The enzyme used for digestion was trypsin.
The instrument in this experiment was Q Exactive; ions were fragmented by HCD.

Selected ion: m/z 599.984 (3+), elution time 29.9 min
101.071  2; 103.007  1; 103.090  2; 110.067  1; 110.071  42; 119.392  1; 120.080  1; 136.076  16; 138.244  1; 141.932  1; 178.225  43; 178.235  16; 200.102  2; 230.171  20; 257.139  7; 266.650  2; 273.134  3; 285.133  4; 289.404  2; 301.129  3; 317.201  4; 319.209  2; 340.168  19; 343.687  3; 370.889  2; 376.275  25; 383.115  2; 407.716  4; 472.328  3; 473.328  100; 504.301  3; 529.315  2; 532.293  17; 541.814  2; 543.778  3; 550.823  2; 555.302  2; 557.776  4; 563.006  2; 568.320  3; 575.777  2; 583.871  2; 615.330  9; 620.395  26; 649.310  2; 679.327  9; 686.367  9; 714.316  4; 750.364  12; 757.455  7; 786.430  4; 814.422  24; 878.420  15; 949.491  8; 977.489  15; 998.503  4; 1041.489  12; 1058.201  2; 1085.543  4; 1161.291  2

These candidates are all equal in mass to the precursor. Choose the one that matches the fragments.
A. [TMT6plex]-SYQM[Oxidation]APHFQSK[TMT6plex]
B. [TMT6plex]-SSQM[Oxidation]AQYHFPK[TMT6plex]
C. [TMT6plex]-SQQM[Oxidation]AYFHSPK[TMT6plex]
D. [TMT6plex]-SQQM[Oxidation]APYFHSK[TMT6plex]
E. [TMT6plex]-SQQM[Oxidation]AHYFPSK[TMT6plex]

B
How many b and y ions match? 2 for A, 10 for B, 3 for C, 2 for D and 2 for E.

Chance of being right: 99%
Fragment ions:
y1+: 376.275
y2+: 473.328
y3+: 620.395
y4+: 757.455
b1+: 317.201
b3+: 532.293
b4+: 679.327
b5+: 750.364
b6+: 878.420
b7+: 1041.489
b4-CH4SO+: 615.330
b5-CH4SO+: 686.367
b6-CH4SO+: 814.422
b7-CH4SO+: 977.489
a3+: 504.301
internal AQ: 200.102
internal HF-CO: 257.139
internal YH-CO: 273.134
internal HF: 285.133
internal YH: 301.129
Q immonium: 101.071
H immonium: 110.071
F immonium: 120.080
Y immonium: 136.076
tag ion: 230.171